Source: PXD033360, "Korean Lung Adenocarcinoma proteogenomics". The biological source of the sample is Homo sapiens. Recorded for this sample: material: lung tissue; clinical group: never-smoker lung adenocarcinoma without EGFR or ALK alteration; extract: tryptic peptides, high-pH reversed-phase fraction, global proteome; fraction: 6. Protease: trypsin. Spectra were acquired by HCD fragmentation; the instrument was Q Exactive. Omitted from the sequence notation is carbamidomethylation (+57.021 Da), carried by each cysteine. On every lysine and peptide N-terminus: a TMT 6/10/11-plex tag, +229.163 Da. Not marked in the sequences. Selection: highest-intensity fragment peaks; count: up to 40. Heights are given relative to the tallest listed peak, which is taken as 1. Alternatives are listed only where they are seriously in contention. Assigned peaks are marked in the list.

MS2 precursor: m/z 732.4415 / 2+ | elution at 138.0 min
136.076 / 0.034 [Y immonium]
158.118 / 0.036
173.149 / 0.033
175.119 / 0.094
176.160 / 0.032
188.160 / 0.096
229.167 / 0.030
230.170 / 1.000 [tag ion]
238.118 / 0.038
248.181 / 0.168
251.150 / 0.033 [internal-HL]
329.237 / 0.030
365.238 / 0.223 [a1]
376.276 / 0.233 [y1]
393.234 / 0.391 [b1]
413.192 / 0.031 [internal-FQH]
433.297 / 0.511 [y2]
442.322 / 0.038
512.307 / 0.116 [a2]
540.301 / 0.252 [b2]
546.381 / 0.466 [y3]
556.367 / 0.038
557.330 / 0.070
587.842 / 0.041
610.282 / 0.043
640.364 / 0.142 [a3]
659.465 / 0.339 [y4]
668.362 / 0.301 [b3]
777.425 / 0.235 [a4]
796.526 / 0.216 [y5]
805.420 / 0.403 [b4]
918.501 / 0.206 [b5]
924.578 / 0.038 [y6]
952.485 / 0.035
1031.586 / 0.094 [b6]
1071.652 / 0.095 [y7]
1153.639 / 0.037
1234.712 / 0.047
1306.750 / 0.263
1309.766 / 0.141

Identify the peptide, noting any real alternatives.
1) YFQHLLGK 99%

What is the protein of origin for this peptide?
Hypoxia up-regulated protein 1 (HYOU1, Q9Y4L1), residues 99 to 106.

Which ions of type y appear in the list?
y1, y2, y3, y4, y5, y6 and y7.